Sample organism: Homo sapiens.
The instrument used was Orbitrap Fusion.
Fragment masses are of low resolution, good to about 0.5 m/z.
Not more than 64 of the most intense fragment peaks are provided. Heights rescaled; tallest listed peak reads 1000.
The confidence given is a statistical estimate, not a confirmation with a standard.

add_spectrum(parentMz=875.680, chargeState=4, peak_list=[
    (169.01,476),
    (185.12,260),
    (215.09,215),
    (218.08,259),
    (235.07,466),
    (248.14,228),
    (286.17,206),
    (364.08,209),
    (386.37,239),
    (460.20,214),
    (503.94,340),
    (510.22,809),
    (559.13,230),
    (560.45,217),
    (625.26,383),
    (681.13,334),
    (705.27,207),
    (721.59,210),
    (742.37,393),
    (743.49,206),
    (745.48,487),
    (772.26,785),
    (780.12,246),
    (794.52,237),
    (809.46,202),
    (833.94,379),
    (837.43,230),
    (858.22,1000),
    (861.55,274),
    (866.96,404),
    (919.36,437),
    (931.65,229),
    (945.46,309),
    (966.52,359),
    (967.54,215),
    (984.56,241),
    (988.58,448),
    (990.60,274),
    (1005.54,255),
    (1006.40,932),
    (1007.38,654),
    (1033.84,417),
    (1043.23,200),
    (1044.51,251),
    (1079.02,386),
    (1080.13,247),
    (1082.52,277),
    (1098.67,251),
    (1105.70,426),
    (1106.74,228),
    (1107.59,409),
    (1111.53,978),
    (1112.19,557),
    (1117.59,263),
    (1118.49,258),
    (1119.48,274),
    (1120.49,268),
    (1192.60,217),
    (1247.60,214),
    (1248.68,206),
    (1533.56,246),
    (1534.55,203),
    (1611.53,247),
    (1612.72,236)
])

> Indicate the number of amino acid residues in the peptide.
29 residues long.

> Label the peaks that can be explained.
1111.53 → y27+++
1006.40 → y8
510.22 → y4
772.26 → y6
1007.38 → y8 13C
745.48 → b19+++
169.01 → b2
988.58 → b17++
919.36 → y7
1079.02 → y26+++
625.26 → y5
503.94 → y8++
945.46 → b16++
1119.48 → y9
1117.59 → b19++
185.12 → y1
1044.51 → b18-NH3++ or b18-H2O++
1611.53 → y13
794.52 → b20+++
1612.72 → y13 13C
931.65 → y15++
248.14 → b3-H2O
560.45 → y9++
1247.60 → b21++
460.20 → y7++
286.17 → y2
1043.23 → b26+++ or y17-H2O++

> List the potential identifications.
1. APPHELTEEEK(+8.01)QQILHSEEFLSFFDHSTR(+10.01) (0.99)

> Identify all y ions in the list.
y1, y2, y4, y5, y6, y7, y8, y9, y13, y15, y26 and y27.

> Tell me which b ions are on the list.
b2, b16, b17, b19, b20 and b21.

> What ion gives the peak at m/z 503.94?
m/z 503.94 is labelled y8++, which refers to the last 8 residues (SFFDHSTR), charge 2+.

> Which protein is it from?
Cytoplasmic dynein 1 intermediate chain 2 (DYNC1I2, Q13409), residues 203 to 231.